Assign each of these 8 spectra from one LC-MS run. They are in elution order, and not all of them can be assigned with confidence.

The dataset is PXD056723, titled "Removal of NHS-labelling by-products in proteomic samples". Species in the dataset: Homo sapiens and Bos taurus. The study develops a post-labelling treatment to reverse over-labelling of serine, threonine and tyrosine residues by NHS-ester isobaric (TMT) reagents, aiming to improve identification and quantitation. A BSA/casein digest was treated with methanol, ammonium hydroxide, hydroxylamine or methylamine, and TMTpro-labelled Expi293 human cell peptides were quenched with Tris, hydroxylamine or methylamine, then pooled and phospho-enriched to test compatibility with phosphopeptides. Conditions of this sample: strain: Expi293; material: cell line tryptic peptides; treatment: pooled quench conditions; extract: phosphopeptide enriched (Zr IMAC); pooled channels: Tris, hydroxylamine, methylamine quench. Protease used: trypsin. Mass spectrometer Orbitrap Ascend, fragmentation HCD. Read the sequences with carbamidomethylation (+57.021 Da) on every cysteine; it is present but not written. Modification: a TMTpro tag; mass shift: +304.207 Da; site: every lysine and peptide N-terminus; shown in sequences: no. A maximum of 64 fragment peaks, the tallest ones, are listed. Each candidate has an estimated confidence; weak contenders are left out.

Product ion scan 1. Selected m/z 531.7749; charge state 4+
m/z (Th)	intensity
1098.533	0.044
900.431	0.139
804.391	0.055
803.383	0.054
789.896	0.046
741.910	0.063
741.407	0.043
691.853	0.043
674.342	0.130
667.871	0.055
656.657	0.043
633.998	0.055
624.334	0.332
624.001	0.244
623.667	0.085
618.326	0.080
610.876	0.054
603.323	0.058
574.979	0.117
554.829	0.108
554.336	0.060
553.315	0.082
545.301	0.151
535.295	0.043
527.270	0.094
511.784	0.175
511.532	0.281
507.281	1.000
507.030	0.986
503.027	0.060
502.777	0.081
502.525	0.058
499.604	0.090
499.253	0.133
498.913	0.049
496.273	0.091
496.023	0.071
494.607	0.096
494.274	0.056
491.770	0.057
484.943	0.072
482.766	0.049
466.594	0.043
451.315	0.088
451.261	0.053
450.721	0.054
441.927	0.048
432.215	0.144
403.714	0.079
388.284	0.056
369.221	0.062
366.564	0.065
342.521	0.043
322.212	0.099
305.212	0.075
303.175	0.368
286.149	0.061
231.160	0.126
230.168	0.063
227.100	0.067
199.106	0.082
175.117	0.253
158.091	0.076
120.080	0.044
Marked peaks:
175.117 → y1
303.175 → y2
432.215 → y3
545.301 → y4
674.342 → y5
803.383 → y6
900.431 → y7
450.721 → y7^2
1098.533 → y9
691.853 → y11^2
231.160 → b1^2
342.521 → b5^3
789.896 → b10^2
158.091 → y1-17
286.149 → y2-17
322.212 → b3-98^2
603.323 → b7-18^2
507.030 → prec-98^4
527.270 → prec-17^4
305.212 → whole tag
507.281 → prec-98^4 M+1
804.391 → y6 M+1
Rank 1: RLS[Phospho]QRPTPEELEQR as its M+1 isotope
Estimated probability: 0.95
Other candidates: nothing close
Matched intensity: 53% | Bonds covered: 10 of 13 | Observed mass: 2123.070 Da (M+1 peak)

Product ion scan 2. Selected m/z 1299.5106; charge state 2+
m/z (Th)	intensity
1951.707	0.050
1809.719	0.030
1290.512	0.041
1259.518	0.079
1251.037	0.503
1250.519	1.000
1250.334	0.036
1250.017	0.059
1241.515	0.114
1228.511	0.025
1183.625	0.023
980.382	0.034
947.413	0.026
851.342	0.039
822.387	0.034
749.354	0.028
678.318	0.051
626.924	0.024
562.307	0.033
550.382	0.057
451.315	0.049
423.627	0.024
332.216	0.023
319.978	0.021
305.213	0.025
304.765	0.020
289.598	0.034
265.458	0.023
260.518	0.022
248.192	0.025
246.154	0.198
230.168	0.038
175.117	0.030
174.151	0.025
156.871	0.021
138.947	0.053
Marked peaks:
175.117 → y1
246.154 → y2
851.342 → y7
980.382 → y8
562.307 → b2
822.387 → b4
1250.017 → prec-98^2
305.213 → whole tag
1250.519 → prec-98^2 M+1
Rank 1: QEEMNS[Phospho]QQEEEEMETDAR as its M+1 isotope
Estimated probability: 0.85
Other candidates: nothing close
Matched intensity: 50% | Bonds covered: 6 of 17 | Observed mass: 2597.007 Da (M+1 peak)

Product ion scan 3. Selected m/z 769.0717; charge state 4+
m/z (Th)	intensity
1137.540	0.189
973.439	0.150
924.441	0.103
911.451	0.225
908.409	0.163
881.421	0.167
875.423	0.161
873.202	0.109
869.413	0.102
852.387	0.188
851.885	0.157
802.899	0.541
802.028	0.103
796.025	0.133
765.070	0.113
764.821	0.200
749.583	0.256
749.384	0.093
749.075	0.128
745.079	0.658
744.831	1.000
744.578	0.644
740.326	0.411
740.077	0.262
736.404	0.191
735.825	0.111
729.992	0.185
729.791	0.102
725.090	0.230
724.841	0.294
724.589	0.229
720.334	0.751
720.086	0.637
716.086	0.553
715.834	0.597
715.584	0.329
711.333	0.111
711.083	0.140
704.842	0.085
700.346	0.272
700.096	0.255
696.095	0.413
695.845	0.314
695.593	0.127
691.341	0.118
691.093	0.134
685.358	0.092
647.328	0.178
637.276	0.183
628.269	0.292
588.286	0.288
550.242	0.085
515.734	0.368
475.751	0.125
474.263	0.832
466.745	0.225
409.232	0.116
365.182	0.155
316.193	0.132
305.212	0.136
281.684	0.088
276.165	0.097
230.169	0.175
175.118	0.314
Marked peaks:
175.118 → y1
276.165 → y2
474.263 → y4
851.885 → y15^2
281.684 → b2^2
365.182 → b3^2
515.734 → b5^2
685.358 → y7-98
911.451 → y9-98
1137.540 → y11-98
647.328 → y12-98^2
704.842 → y13-98^2
802.899 → y15-98^2
316.193 → b3-98^2
409.232 → b4-98^2
466.745 → b5-98^2
550.242 → b6-18^2
637.276 → b8-98^2
744.578 → prec-98^4
764.821 → prec-17^4
305.212 → whole tag
744.831 → prec-98^4 M+1
745.079 → prec-98^4 M+2
765.070 → prec-17^4 M+1
852.387 → y15^2 M+1
Rank 1: TRS[Phospho]WDSSS[Phospho]PVDRPEPEAAS[Phospho]PTTR
Estimated probability: 0.70
Other candidates: TRS[Phospho]WDS[Phospho]SSPVDRPEPEAAS[Phospho]PTTR (prob. 0.15); T[Phospho]RSWDSSS[Phospho]PVDRPEPEAAS[Phospho]PTTR (prob. 0.10)
Localization is not certain.
Observed mass: 3072.258 Da

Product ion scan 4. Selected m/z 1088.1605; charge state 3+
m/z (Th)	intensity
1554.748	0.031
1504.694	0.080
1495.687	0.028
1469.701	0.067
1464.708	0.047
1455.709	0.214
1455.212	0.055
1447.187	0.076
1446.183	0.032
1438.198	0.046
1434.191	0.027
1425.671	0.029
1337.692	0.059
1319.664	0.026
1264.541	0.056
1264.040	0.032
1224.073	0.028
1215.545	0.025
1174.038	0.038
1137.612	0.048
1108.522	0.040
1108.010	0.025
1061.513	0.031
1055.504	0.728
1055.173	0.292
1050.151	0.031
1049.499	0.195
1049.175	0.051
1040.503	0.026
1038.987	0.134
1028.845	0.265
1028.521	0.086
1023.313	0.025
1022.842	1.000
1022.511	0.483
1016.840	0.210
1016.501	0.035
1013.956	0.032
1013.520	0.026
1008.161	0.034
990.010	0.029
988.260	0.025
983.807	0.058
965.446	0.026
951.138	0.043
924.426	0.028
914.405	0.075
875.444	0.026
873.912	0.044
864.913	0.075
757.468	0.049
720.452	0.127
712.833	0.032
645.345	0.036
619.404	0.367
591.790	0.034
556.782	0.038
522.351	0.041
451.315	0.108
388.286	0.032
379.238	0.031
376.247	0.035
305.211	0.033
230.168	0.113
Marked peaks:
451.315 → y1
522.351 → y2
619.404 → y3
720.452 → y4
1137.612 → y8
1337.692 → y10
556.782 → b6^2
757.468 → b4-98
379.238 → b4-98^2
712.833 → b9-98^2
1055.173 → prec-98^3
305.211 → whole tag
1055.504 → prec-98^3 M+1
Rank 1: RRAS[Phospho]WAS[Phospho]ENGETDAEGTQMTPAK as its M+1 isotope
Estimated probability: 0.80
Other candidates: nothing close
Observed mass: 3261.460 Da (M+1 peak)

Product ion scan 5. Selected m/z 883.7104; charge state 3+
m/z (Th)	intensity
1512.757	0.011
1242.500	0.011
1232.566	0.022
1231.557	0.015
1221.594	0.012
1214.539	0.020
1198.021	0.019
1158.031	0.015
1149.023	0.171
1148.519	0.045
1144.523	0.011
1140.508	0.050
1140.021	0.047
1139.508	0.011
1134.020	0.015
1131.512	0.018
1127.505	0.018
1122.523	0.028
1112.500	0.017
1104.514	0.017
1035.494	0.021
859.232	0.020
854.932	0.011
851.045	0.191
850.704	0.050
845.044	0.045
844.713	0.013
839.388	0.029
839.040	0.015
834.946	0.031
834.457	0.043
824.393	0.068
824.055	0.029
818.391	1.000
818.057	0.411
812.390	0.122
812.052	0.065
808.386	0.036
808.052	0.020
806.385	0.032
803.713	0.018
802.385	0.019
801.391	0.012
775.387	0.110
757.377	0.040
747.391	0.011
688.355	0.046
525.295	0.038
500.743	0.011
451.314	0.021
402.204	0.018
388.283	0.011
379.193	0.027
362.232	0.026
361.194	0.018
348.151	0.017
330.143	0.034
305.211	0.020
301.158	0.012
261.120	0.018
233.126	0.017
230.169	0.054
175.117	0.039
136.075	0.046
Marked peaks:
175.117 → y1
362.232 → b1
525.295 → b2
688.355 → b3
775.387 → b4
1035.494 → b6
1122.523 → b7
1221.594 → b8
301.158 → y3-98
402.204 → y4-98
1242.500 → y13-98
757.377 → b4-18
1104.514 → b7-18
747.391 → a4
850.704 → prec-98^3
136.075 → Y immonium
305.211 → whole tag
851.045 → prec-98^3 M+1
Rank 1: GYYSPYSVSGSGSTAGS[Phospho]RTGS[Phospho]R as its M+1 isotope
Estimated probability: 0.20
Other candidates: GYYSPYSVSGSGS[Phospho]TAGSRTGS[Phospho]R as its M+1 isotope (prob. 0.15); GYYSPYSVSGS[Phospho]GSTAGSRTGS[Phospho]R as its M+1 isotope (prob. 0.15); GYYSPYSVSGSGST[Phospho]AGSRTGS[Phospho]R as its M+1 isotope (prob. 0.10)
Localization is not certain.
Observed mass: 2648.109 Da (M+1 peak)

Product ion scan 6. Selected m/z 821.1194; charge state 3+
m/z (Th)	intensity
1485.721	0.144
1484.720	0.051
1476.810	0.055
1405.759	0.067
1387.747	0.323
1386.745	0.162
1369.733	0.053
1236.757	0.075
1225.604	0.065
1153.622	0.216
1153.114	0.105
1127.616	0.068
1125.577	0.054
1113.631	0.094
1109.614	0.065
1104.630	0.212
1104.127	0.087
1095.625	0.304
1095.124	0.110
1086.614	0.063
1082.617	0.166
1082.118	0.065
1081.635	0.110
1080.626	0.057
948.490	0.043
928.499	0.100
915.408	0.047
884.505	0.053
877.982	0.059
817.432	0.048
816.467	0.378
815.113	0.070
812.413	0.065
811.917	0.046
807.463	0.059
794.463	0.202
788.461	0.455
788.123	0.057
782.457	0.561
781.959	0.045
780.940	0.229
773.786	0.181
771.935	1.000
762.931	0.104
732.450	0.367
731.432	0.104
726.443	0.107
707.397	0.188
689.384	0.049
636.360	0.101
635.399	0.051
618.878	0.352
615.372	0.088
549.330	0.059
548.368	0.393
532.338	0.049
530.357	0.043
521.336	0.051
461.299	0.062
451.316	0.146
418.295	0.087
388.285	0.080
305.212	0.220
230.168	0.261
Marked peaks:
451.316 → y1
548.368 → y2
635.399 → y3
732.450 → y4
1225.604 → y8
877.982 → y10^2
549.330 → b2
636.360 → b3
707.397 → b4
1236.757 → b6
618.878 → b6^2
731.432 → b8^2
781.959 → b9^2
530.357 → y2-18
689.384 → b4-18
816.467 → b10-98^2
948.490 → b12-18^2
521.336 → a2
788.461 → prec-98^3
815.113 → prec-18^3
305.212 → whole tag
Rank 1: PFSAPKPQTS[Phospho]PSPK
Estimated probability: 0.98
Other candidates: nothing close
Matched intensity: 35% | Bonds covered: 10 of 13 | Observed mass: 2460.336 Da

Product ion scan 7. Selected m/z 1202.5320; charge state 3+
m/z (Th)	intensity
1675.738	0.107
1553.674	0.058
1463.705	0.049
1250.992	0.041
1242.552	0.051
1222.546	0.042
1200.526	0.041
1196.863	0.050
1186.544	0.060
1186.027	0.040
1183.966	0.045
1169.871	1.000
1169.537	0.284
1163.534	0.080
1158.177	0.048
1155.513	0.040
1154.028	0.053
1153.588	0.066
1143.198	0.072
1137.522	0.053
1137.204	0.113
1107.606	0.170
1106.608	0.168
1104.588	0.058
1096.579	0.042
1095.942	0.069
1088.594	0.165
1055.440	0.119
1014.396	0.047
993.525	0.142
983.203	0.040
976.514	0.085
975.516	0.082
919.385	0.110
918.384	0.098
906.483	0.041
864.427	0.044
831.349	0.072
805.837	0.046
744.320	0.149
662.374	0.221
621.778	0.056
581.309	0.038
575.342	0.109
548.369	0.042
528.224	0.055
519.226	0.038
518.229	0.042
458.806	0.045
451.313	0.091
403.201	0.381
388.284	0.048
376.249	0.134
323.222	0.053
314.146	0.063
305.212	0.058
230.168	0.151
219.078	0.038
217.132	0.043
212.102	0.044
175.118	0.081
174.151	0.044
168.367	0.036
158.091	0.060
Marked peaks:
175.118 → y1
403.201 → y5
518.229 → y6
744.320 → y8
831.349 → y9
918.384 → y10
1055.440 → y11
528.224 → y11^2
376.249 → b1
575.342 → b3
662.374 → b4
993.525 → b7
1106.608 → b8
158.091 → y1-17
805.837 → y17-98^2
975.516 → b7-18
1088.594 → b8-18
305.212 → whole tag
919.385 → y10 M+1
976.514 → b7-18 M+1
1107.606 → b8 M+1
Rank 1: AAQSPFSIPNSSSGPYGSQDS[Phospho]VHSSPEDGGGGR as its M+2 isotope
Estimated probability: 0.40
Other candidates: AAQSPFSIPNSSSGPYGS[Phospho]QDSVHSSPEDGGGGR as its M+2 isotope (prob. 0.30); AAQSPFSIPNS[Phospho]SSGPYGSQDSVHSSPEDGGGGR as its M+2 isotope (prob. 0.05); AAQSPFSIPNSS[Phospho]SGPYGSQDSVHSSPEDGGGGR as its M+2 isotope (prob. 0.05)
Localization is not certain.
Observed mass: 3604.574 Da (M+2 peak)

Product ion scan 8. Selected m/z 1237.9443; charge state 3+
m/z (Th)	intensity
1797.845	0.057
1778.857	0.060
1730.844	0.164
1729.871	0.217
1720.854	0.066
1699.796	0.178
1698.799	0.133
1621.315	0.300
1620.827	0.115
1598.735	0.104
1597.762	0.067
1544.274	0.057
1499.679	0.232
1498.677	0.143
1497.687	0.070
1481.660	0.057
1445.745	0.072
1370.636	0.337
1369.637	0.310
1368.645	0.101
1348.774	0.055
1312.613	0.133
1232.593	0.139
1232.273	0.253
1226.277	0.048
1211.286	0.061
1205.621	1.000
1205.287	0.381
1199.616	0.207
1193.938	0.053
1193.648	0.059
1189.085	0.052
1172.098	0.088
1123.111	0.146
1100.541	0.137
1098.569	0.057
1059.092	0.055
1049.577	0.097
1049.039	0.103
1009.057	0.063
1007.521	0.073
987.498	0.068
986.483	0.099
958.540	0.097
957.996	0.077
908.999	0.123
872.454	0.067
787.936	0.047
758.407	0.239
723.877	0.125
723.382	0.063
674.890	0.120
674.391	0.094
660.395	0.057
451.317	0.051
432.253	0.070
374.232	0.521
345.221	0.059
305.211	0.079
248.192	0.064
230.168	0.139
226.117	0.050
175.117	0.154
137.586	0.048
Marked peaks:
175.117 → y1
345.221 → y3
432.253 → y4
758.407 → y7
872.454 → y8
986.483 → y9
1100.541 → y10
1312.613 → y12
1369.637 → y13
1498.677 → y14
1597.762 → y15
1698.799 → y16
1797.845 → y17
1445.745 → b8
723.382 → b8^2
1481.660 → y14-17
674.391 → b8-98^2
1049.039 → b14-17^2
1098.569 → b15-17^2
305.211 → whole tag
674.890 → b8-98^2 M+1
1370.636 → y13 M+1
1499.679 → y14 M+1
1699.796 → y16 M+1
Rank 1: S[Phospho]PGSNSKVPEIEVTVEGPN[Deamidated]NNNPQTSAVR as its M+1 isotope
Estimated probability: 0.80
Other candidates: nothing close
Observed mass: 3710.811 Da (M+1 peak)